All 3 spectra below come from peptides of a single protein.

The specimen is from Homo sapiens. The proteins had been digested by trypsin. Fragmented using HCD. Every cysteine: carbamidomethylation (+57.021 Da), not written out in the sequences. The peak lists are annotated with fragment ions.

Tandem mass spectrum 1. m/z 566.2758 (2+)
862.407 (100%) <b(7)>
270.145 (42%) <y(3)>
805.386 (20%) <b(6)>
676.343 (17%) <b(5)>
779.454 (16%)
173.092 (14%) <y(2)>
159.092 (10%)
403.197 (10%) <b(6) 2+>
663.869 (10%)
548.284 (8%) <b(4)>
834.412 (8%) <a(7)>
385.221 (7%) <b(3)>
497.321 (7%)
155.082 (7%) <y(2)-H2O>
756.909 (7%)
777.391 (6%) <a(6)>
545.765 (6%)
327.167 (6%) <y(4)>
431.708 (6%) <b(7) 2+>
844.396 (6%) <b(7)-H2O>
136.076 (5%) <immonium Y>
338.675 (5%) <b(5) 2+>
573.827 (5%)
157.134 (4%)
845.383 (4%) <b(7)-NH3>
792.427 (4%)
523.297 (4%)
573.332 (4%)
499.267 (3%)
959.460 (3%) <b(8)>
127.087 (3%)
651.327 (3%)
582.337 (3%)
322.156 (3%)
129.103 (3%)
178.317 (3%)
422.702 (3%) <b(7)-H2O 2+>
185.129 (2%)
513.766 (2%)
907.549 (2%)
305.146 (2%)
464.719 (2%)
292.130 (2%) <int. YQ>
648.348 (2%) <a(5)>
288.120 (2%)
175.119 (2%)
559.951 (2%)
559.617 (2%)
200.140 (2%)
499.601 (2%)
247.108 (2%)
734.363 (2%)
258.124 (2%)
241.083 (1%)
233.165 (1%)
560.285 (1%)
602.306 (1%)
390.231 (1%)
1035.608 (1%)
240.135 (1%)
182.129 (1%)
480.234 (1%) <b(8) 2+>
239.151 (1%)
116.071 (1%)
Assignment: RLDYQEGPPG, probability 99%

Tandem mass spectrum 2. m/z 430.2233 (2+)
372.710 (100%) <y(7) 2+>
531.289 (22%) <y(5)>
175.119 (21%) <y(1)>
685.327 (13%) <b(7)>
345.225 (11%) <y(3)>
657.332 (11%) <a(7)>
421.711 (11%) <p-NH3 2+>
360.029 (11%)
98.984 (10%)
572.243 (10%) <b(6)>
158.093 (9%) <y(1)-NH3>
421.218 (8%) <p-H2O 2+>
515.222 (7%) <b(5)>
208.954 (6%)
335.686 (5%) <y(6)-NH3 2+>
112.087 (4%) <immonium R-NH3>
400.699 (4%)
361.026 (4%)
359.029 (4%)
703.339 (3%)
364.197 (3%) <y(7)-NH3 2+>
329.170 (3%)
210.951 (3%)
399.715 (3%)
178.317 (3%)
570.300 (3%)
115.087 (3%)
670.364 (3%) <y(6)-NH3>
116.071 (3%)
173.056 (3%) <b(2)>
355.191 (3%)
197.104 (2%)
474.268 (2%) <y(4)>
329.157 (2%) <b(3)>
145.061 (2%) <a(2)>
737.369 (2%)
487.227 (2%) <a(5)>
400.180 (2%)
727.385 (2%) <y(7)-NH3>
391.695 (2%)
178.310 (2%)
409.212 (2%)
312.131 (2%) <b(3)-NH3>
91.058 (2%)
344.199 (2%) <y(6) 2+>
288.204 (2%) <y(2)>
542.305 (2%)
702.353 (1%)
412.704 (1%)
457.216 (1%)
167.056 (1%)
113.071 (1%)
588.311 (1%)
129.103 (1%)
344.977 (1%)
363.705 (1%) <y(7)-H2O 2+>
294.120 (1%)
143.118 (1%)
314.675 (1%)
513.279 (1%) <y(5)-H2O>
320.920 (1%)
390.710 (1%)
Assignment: DGRGEGLR, probability 99%

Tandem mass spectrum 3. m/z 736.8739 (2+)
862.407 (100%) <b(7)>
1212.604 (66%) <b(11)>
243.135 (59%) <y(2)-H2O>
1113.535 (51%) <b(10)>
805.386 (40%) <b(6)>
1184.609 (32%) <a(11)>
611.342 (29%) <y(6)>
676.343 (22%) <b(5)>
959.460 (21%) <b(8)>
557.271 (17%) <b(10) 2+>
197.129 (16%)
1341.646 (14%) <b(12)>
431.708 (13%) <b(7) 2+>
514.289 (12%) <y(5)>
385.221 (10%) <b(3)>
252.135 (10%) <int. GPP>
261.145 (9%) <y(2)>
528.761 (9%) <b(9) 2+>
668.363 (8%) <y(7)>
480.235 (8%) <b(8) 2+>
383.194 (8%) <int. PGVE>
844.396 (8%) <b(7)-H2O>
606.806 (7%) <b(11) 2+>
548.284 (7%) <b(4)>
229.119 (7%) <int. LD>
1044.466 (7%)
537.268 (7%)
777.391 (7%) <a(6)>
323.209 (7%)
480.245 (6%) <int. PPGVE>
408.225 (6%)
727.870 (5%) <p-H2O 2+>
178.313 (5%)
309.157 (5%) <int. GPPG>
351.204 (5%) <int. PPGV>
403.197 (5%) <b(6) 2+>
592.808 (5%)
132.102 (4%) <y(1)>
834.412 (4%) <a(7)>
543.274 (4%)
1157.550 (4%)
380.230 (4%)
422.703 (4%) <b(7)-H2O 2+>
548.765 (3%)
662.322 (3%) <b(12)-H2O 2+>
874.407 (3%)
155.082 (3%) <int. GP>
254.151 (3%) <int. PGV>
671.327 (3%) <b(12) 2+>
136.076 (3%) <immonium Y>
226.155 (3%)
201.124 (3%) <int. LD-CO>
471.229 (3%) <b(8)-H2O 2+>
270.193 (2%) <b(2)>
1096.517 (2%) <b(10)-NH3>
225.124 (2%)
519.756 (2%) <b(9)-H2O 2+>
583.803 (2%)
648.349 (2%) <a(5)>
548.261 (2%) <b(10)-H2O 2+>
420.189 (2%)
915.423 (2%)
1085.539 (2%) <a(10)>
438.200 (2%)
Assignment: RLDYQEGPPGVEI, probability 99%

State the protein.
Inter-alpha-trypsin inhibitor heavy chain H4 (ITIH4, Q14624).

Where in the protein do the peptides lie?
DGRGEGLR (851-858), RLDYQEGPPG (911-920), RLDYQEGPPGVEI (911-923).

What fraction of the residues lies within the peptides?
2% coverage, from 21 of 930 residues.